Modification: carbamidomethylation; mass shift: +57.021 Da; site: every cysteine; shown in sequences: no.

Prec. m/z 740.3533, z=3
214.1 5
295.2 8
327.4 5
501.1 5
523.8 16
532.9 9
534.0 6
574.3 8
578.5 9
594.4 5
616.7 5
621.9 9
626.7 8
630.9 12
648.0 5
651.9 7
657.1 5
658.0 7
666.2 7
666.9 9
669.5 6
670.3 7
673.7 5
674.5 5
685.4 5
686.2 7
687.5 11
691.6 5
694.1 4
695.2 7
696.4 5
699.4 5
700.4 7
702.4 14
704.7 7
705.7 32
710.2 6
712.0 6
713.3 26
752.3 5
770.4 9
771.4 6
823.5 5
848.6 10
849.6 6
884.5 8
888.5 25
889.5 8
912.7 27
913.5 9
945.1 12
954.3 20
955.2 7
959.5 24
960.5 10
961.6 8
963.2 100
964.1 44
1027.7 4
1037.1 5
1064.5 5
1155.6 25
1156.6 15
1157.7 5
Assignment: FM[+15.9949]TGADRPGDPVAWQENAIK
Reliability: 99%
Chemical formula: C97H147N27O31S
Share of listed intensity explained: 52%
Protein: Poly(3-hydroxyalkanoate) polymerase 1 (phaA, Q88D25)
Species: Pseudomonas putida
Order taken from the database: F1-M2, G4-A5, D6-R7, P8-D10, P11-V12, E16-N17, A18-K20
Peak assignments:
m/z 295.2: b2+
m/z 523.8: b10-H2O++
m/z 532.9: b10++
m/z 574.3: y5+
m/z 578.5: y10++
m/z 621.9: b12-H2O++
m/z 630.9: b12++
m/z 702.4: y6+
m/z 713.3: y13++
m/z 823.5: b15++
m/z 848.6: y15++
m/z 888.5: y7+
m/z 889.5: y7+ M+1
m/z 912.7: y17++
m/z 945.1: b17++
m/z 959.5: y8+
m/z 960.5: y8+ M+1
m/z 963.2: y18++
m/z 1064.5: b10+
m/z 1155.6: y10+
m/z 1156.6: y10+ M+1

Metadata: organism=Pseudomonas putida KT2440. Conditions of this sample: strain: KT2440; material: PHA granules; medium: M63 nitrogen-limited minimal medium with 15 mM sodium octanoate; time: 24 hours; extract: sucrose gradient granule isolation. Cleavage enzyme: trypsin. Instrument and fragmentation method: LTQ Orbitrap Velos, CID. Fragment masses are of low resolution, good to about 0.5 m/z.